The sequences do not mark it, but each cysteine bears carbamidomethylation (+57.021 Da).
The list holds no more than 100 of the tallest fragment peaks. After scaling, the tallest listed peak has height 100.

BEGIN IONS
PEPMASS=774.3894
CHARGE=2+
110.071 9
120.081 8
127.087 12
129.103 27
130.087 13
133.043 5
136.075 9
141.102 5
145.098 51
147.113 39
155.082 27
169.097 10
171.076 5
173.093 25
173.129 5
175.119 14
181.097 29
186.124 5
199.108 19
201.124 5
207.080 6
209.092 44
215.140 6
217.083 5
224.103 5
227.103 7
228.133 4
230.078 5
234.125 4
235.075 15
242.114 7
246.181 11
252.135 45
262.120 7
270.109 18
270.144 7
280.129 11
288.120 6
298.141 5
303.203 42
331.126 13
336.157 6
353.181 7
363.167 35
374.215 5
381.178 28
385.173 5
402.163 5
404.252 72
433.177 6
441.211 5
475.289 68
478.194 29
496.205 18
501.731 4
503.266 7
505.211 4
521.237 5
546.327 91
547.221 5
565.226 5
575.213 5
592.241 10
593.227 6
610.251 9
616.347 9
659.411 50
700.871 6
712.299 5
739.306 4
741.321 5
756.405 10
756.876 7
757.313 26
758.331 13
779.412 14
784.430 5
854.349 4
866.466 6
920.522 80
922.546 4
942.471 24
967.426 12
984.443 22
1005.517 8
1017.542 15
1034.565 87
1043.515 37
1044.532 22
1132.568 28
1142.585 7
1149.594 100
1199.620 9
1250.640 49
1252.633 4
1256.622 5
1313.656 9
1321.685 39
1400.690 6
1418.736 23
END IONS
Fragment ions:
1149.59  y_11
546.33  y_6
1034.57  y_10
920.52  y_9
404.25  y_4
475.29  y_5
145.10  internal-AT-28
659.41  y_7
1250.64  y_12
209.09  b_2-18
303.20  y_3
1321.69  y_13
147.11  y_1
478.19  internal-TDNF
381.18  b_4-18
1132.57  y_11-17
155.08  internal-AT-18
129.10  y_1-18
757.31  b_7-18
173.09  internal-AT
1418.74  y_14
984.44  b_9-18
199.11  a_2
270.11  internal-ATD-18
496.21  b_5-18
1017.54  y_10-17
331.13  internal-TDN
130.09  y_1-17
280.13  b_3-18
246.18  y_2
169.10  internal-PA
610.25  b_6-18
120.08  imm. F
227.10  b_2
270.14  a_3
262.12  internal-NF
288.12  internal-ATD
217.08  internal-TD
402.16  internal-ATDN
141.10  internal-PA-28
230.08  internal-DN
298.14  b_3
385.17  internal-PATD
228.13  internal-NL
234.13  internal-NF-28
Proposed peptides:
#1 EPATDNFNLAATGVK	secure
Mods: none | Molecular formula: C67H106N18O24 | Matched intensity: 70% | Cleavages seen: 13 of 14 | Stretches of unproven order: F7-N8

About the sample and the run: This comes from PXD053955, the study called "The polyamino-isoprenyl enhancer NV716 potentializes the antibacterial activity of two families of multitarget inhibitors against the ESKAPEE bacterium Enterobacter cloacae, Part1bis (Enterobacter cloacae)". The specimen is from Enterobacter cloacae. Sample conditions: strain: ATCC 23355; material: cell lysate; extract: streptavidin enrichment of click-labelled proteins. Digestion was done with trypsin. Measured on Q Exactive Plus. Note that fragments of known charge are reported as if singly charged.